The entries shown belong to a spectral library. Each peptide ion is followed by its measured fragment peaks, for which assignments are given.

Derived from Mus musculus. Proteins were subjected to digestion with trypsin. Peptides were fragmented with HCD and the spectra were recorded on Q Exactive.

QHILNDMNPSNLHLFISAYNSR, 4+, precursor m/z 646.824
  179.0487(11.4)
  185.0929(7.3) (PS internal)
  185.1286(12.2)
  185.1646(7.8)
  199.0929(6.6)
  199.1804(20.1) (IL-28 internal)
  201.1238(25.1) (IS internal)
  215.1404(9.2)
  217.1369(10.1)
  227.1755(16.4) (IL internal)
  228.1358(6.5) (LN internal)
  229.1188(19.5)
  230.0768(7.0) (ND internal)
  233.1662(6.2)
  242.1873(6.3)
  244.0911(7.2)
  244.1651(17.7)
  246.0914(7.1) (MN internal)
  248.1137(11.6) (b2-18)
  249.0978(26.8) (b2-17)
  249.1211(7.8)
  251.1511(8.4) (HI internal)
  253.1298(8.3)
  259.0922(6.4)
  266.1248(16.3) (b2)
  281.1248(8.1) (NPS-18 internal)
  283.1454(6.6)
  295.1422(7.4)
  299.1365(9.7) (NPS internal)
  321.2020(6.1)
  352.1786(6.8) (b6-18^2)
  352.6747(7.4) (b6-17^2)
  361.1909(22.3) (b6^2)
  361.6842(8.6)
  362.1836(17.9) (b3-17)
  365.2139(7.7)
  372.1815(7.1)
  376.1484(8.5)
  376.1941(7.8) (y3)
  379.2091(23.8) (b3)
  412.2189(8.0) (PSNL internal)
  441.2132(6.4)
  448.4024(6.7)
  462.2578(7.5)
  475.2706(8.2) (b4-17)
  483.2753(13.8)
  492.2944(8.3) (b4)
  527.2728(7.4) (y9-17^2)
  539.2574(22.5) (y4)
  540.2751(10.0) (y14^3)
  540.6202(11.3)
  544.8635(6.5)
  548.2719(7.7)
  549.2794(16.8) (PSNLH internal)
  550.2751(8.2)
  567.6189(8.7)
  589.3098(6.5) (b5-17)
  590.3276(6.8)
  609.3177(7.2)
  610.2972(19.8) (y5)
  626.4073(8.2)
  662.3572(11.7)
  662.6441(8.1)
  663.3383(9.6)
  664.3529(8.9)
  668.6557(7.2)
  674.3134(8.2)
  675.3488(7.1)
  697.3283(57.9) (y6)
  703.3566(31.8) (b6-18)
  704.3456(45.5) (b6-17)
  717.4202(14.6)
  721.3642(54.3) (b6)
  734.3384(9.0)
  757.3652(7.7)
  761.3885(13.5) (y13^2)
  761.8980(16.1)
  779.3749(10.8)
  801.3845(8.9)
  801.9026(9.7)
  804.4014(8.7)
  809.4309(8.3)
  809.9232(67.9) (y14^2)
  810.4216(100.0) (y7)
  827.4559(12.8)
  832.4437(9.9)
  848.4061(13.9)
  853.4181(11.6)
  858.9308(16.3)
  866.9305(21.2) (y15^2)
  867.4500(9.2)
  869.9033(13.6)
  872.4306(12.5)
  951.4734(8.8)
  957.4811(43.9) (y8)
  1064.5718(21.7)
  1065.5887(9.6)
  1070.5741(29.8) (y9)
  1207.6304(17.5) (y10)
  1208.6123(11.9)
P(correct): 99%

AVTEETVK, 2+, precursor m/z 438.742
  70.0655(17.8)
  70.0692(1.7)
  72.0812(57.4) (Imm-V)
  74.0605(10.6) (Imm-T)
  78.4829(1.3)
  78.4870(1.9)
  84.0448(7.7) (Imm-E-18)
  84.0812(10.5) (Imm-K-17)
  86.0968(28.1)
  87.0556(2.2)
  88.0396(3.2)
  92.1656(2.0)
  101.0716(4.5)
  102.0553(3.3) (Imm-E)
  104.0530(2.6)
  110.0716(25.4)
  120.0812(2.2)
  126.0556(1.4)
  127.0868(5.2)
  129.0661(1.4)
  129.1025(14.1) (y1-18)
  130.0866(6.5) (y1-17)
  136.0760(8.3)
  138.0668(1.4)
  140.0711(1.3)
  143.1182(100.0) (a2)
  147.1130(14.3) (y1)
  155.0815(2.6)
  156.0770(5.6)
  157.0973(3.1)
  158.0927(2.0)
  166.0614(1.5)
  167.0930(1.6)
  170.0928(3.1)
  171.0774(1.9)
  171.1131(28.0) (b2)
  173.1286(2.3) (VT-28 internal)
  175.1192(4.4)
  183.1133(5.5) (VT-18 internal)
  185.0924(6.2)
  189.0869(6.3)
  201.1234(3.3) (VT internal)
  203.1033(6.6) (TE-28 internal)
  213.0872(2.5) (TE-18 internal)
  216.0976(1.9)
  217.0828(7.4)
  218.0959(1.9)
  222.0876(1.3)
  231.0977(6.7) (TE internal)
  235.1202(4.0)
  239.1147(4.7)
  244.1659(11.1) (a3)
  246.1817(3.5) (y2)
  251.1507(3.0)
  252.1534(3.3)
  253.1298(4.1)
  258.1447(1.3)
  259.0936(1.3) (EE internal)
  273.1352(1.3)
  284.1712(1.3)
  288.2032(1.7)
  291.1617(3.2)
  301.1298(1.3)
  342.1308(1.3) (TEE-18 internal)
  347.2297(4.3) (y3)
  349.1673(1.3)
  353.1283(3.4)
  353.6833(2.9) (y6^2)
  360.1409(2.8) (TEE internal)
  366.1779(2.7)
  367.1797(9.0)
  381.2228(2.1)
  388.1887(1.7)
  394.2134(1.8) (y7-18^2)
  421.2122(1.7)
  422.2033(1.5)
  429.7246(6.0)
  433.1974(1.3)
  443.1788(5.0)
  458.2618(2.1) (y4-18)
  461.1890(4.3) (TEET internal)
  476.2720(5.8) (y4)
  510.2522(1.5)
  532.2549(1.8)
  542.2469(3.3)
  572.2607(2.0)
  576.3173(1.5)
  581.3194(9.2)
  605.3184(5.8) (y5)
  631.3205(1.9)
  633.3162(4.8)
  638.3113(5.7)
  648.2980(1.6)
  660.3563(3.2)
  662.3335(1.3)
  663.3454(1.5)
  688.3516(2.2) (y6-18)
  706.3635(40.3) (y6)
  716.3428(2.8)
  719.3029(1.2)
P(correct): 99%